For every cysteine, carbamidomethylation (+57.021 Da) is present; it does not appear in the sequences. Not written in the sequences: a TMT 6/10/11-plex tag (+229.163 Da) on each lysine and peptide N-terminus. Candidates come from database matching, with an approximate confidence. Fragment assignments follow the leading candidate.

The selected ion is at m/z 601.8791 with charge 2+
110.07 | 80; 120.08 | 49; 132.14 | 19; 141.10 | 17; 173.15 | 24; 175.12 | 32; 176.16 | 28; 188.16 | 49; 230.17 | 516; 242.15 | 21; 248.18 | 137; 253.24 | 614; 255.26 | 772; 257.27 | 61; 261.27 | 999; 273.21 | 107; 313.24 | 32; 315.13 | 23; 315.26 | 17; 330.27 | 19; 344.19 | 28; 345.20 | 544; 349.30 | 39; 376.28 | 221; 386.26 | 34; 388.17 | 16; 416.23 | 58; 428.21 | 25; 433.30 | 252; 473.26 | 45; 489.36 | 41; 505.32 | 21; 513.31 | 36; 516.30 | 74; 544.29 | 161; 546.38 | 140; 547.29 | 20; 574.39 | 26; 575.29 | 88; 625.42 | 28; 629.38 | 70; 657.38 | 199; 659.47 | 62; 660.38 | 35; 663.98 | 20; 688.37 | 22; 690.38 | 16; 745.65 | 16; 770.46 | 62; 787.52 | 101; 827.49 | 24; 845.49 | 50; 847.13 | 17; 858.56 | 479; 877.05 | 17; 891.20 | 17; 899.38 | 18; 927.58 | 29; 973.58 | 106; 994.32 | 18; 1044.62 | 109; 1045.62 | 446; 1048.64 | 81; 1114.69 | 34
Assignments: b1 (345.20); intact tag (230.17); y7 (858.56); y2 (433.30); y1 (376.28); b5 (657.38); b4 (544.29); y3 (546.38); y6 (787.52); a4 (516.30); a5 (629.38); y4 (659.47); b6 (770.46); b2 (416.23); b3 (473.26); b7 (827.49); int. GAI (242.15)
Hits: {"N(+0.98)AGAIIGK": "98%"}
Chemical formula: C48[13C]8H97N11[15N]2O15
Monoisotopic mass: 1201.7436 Da
Mass error: +0.0 ppm
Cleavages seen: 7 of 7
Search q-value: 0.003
Residues whose order the peaks leave open: none

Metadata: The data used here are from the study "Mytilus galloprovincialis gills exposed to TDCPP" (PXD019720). Sampled organism(s): Mytilus galloprovincialis. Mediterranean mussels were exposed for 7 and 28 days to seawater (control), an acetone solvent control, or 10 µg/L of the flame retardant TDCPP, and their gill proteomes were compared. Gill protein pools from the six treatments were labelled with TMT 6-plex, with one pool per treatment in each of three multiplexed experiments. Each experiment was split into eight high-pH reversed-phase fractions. The digestion used trypsin. The data come from LTQ Orbitrap Elite.